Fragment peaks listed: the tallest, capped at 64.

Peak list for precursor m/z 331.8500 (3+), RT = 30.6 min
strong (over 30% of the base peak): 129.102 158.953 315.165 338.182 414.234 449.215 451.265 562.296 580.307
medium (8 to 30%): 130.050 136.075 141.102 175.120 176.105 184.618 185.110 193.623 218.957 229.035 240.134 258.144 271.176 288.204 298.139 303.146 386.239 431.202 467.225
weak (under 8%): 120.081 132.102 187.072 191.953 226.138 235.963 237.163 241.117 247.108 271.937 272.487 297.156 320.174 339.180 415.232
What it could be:
  KEGVEYRI, probability 0.99
Chemical formula: C44H72N12O14 | Calculated mass: 992.5291 Da | Precursor mass error: -0.9 ppm | Explained intensity: 60% | Bonds covered: 6 of 7 | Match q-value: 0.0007 | Protein: Rho GDP-dissociation inhibitor 1 (ARHGDIA, P52565) | Protein positions: 105-112 | Taxon: Homo sapiens | Neutral mass: 992.528 Da | Residues the ladder does not order: K1-E2
Identified fragments:
132.102  y1
136.075  Imm-Y
187.072  internal EG
226.138  y3++
240.134  b2-H2O
241.117  b2-NH3
258.144  b2
271.176  y2-NH3
288.204  y2
297.156  b3-H2O
298.139  b3-NH3
315.165  b3
386.239  a4
414.234  b4
431.202  internal EYR-H2O
449.215  internal EYR
451.265  y3
562.296  y4-H2O
580.307  y4

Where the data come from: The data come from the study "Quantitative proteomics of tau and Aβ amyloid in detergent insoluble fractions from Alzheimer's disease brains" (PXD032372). The sample originates from Homo sapiens. Conditions of this sample: material: frontal cortex; clinical group: Alzheimer's disease. Digested with Lys-N. Spectra were recorded on Orbitrap Eclipse using HCD fragmentation.